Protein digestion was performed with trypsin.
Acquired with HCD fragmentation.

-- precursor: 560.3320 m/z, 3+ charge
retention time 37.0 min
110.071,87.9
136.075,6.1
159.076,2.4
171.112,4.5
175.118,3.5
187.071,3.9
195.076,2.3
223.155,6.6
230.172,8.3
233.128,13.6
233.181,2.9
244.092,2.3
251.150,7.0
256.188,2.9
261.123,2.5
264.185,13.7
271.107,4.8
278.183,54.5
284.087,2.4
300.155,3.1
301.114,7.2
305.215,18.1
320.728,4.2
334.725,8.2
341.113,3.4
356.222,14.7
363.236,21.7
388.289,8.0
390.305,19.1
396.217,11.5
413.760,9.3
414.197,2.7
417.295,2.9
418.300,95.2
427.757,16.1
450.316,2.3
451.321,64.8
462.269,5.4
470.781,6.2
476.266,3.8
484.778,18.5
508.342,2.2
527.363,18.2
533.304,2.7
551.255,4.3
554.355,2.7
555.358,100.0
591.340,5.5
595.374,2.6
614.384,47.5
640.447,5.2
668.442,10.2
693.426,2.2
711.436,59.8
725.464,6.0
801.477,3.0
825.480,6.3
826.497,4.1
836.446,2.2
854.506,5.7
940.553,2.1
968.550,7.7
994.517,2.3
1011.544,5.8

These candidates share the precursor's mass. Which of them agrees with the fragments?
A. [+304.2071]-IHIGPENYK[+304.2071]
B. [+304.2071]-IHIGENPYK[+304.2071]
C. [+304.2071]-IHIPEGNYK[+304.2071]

Answer: B

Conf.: 99%
Fragment annotation: y1 451.321 | y2 614.384 | y3 711.436 | y3^2 356.222 | y4 825.480 | y6 1011.544 | b1 418.300 | b2 555.358 | b2^2 278.183 | b3 668.442 | b3^2 334.725 | b4 725.464 | b4^2 363.236 | b5 854.506 | b5^2 427.757 | b6 968.550 | b6^2 484.778 | b7^2 533.304 | y3-18 693.426 | y6-17 994.517 | b6-17^2 476.266 | a1 390.305 | a2 527.363 | a3 640.447 | a6 940.553 | internal-GE-28 159.076 | internal-IG 171.112 | internal-GE 187.071 | internal-HI-28 223.155 | internal-PY-28 233.128 | internal-EN 244.092 | internal-HI 251.150 | internal-PY 261.123 | internal-IGE 300.155 | internal-GEN 301.114 | internal-IGEN 414.197 | Imm-H 110.071 | Imm-Y 136.075 | cleaved tag 305.215